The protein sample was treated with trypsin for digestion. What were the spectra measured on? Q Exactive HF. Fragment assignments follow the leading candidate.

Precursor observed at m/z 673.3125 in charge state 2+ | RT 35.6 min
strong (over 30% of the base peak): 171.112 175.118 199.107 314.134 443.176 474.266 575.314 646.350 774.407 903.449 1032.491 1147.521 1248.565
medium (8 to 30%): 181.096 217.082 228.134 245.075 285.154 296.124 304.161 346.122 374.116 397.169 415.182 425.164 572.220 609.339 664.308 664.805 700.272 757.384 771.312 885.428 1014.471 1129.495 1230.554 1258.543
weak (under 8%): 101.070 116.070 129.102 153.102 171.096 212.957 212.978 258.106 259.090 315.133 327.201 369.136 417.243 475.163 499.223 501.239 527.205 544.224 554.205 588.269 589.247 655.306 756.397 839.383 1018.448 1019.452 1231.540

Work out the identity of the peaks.
y(1) (175.118); y(2) (304.161); y(3) (417.243); y(4) (474.266); y(5) (575.314); y(6) (646.350); y(7) (774.407); y(8) (903.449); y(9) (1032.491); y(10) (1147.521); y(11) (1248.565); b(2) (199.107); b(3) (314.134); b(4) (443.176); b(5) (572.220); b(6) (700.272); b(7) (771.312); y(7)-H2O (756.397); y(7)-NH3 (757.384); y(11)-H2O (1230.554); y(11)-NH3 (1231.540); b(2)-H2O (181.096); b(3)-H2O (296.124); b(4)-H2O (425.164); b(5)-H2O (554.205); a(2) (171.112); a(4) (415.182); a(5) (544.224); precursor-H2O^2 (664.308); precursor-NH3^2 (664.805); internal TD (217.082); internal DE (245.075); internal EQ (258.106); internal EE (259.090); internal TDE (346.122); internal DEE (374.116); internal TDEE (475.163); imm Q (101.070)

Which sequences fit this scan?
PTDEEQATGLER
ID confidence: confident, 99%

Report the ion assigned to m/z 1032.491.
m/z 1032.491: y(9), the last 9 residues (EEQATGLER), charge 1+.